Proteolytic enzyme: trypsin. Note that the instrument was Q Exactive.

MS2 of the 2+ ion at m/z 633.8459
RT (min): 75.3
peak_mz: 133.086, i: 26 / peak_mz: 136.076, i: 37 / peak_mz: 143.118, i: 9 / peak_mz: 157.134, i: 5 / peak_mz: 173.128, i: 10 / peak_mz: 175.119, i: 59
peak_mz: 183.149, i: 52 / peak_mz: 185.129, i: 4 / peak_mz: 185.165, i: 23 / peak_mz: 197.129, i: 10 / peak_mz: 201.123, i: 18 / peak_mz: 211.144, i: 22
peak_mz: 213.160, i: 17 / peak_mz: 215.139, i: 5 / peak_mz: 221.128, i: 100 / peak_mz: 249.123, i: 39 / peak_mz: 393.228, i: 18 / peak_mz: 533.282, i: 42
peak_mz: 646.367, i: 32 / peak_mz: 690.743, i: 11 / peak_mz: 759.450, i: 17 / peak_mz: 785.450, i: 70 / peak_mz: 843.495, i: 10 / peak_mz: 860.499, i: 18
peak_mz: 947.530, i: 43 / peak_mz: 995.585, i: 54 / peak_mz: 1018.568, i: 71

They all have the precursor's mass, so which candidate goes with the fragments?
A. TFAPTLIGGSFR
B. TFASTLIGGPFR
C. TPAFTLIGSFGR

Option: B; peptide: TFASTLIGGPFR.

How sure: confident
Explained peaks: 175.119 -> y1 +R, 533.282 -> y5, 646.367 -> y6 +I, 759.450 -> y7 +L, 860.499 -> y8 +T, 947.530 -> y9 +S, 1018.568 -> y10 +A, 249.123 -> b2 +TF, 221.128 -> a2, 197.129 -> internal TL-18, 215.139 -> internal TL